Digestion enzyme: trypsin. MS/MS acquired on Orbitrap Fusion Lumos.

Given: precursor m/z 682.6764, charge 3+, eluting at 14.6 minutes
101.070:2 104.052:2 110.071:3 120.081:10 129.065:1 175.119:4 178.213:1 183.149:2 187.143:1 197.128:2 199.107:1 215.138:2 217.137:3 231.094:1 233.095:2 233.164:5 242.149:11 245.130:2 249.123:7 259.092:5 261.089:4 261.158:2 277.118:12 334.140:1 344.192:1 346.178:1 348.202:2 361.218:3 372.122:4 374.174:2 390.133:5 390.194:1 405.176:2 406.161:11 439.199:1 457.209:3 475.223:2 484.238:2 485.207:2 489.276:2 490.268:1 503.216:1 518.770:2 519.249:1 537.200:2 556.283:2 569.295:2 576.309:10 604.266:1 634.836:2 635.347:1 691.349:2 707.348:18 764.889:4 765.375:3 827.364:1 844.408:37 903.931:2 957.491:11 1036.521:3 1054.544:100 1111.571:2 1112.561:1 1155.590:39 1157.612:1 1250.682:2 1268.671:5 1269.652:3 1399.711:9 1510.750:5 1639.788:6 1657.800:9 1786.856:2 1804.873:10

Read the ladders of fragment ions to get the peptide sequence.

The 3+ precursor at m/z 682.6764 corresponds to a neutral mass of 2045.007 Da.

y series read C-terminus first; origin at water plus a proton (19.018):
y1 175.119: +156.101 = R
y ion 361.218: +186.099 = a gap (could be W, or S + V, in either order)
y ion 489.276: +128.058 = Q
y ion 576.309: +87.033 = S
y ion 707.348: +131.039 = M
y ion 844.408: +137.060 = H
y ion 957.491: +113.083 = L/I
y ion 1054.544: +97.053 = P
y ion 1155.590: +101.046 = T
y ion 1268.671: +113.081 = L/I
y ion 1399.711: +131.040 = M
y ion 1657.800: +258.089 = a gap consistent with E + E
y ion 1804.873: +147.073 = F
Beyond the last y ion, up to the whole peptide (MH+): 241.14 = a gap (could be L/I + Q, in either order)

b series | from N-terminus | start H+ (1.007):
b ion 129.065: +128.058 = a gap (could be Q, or A + G, in either order)
b ion 242.149: +113.084 = L/I

Putting the steps together: [128.058 Da]LF[258.089 Da]MLTPLHMSQ[186.099 Da]R. This is not a full sequence. L is written for L/I.

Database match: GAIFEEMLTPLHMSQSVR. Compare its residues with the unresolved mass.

128.058 Da is GA, whose residues add up to 128.059.
258.089 Da is EE, whose residues add up to 258.085.
186.099 Da is SV, whose residues add up to 186.100.
Total: 2045.007 Da calculated, 2045.007 Da from the precursor.

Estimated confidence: confident, 99%
Interpreted peaks:
- 101.070: a2
- 104.052: imm. M
- 110.071: imm. H
- 120.081: imm. F
- 129.065: b2
- 175.119: y1
- 187.143: int. LT-CO
- 197.128: int. LT-H2O
- 199.107: int. TP
- 215.138: int. LT
- 217.137: int. ML-CO
- 233.095: int. EM-CO
- 233.164: int. IF-CO
- 242.149: b3
- 245.130: int. ML
- 249.123: int. FE-CO
- 259.092: int. EE
- 261.089: int. EM
- 261.158: int. IF
- 277.118: int. FE
- 344.192: y3-NH3
- 346.178: int. MLT
- 348.202: int. PLH
- 361.218: y3
- 372.122: int. EEM-H2O
- 374.174: int. EML
- 390.133: int. EEM
- 406.161: int. FEE
- 475.223: int. EMLT
- 489.276: y4
- 503.216: int. EEML
- 518.770: y9-H2O²⁺
- 537.200: int. FEEM
- 569.295: y10-H2O²⁺
- 576.309: y5
- 634.836: y11²⁺
- 691.349: y12-H2O²⁺
- 707.348: y6
- 764.889: y13²⁺
- 844.408: y7
- 957.491: y8
- 1054.544: y9
- 1155.590: y10
- 1268.671: y11
- 1399.711: y12
- 1510.750: y13-H2O
- 1639.788: y14-H2O
- 1657.800: y14
- 1786.856: y15-H2O
- 1804.873: y15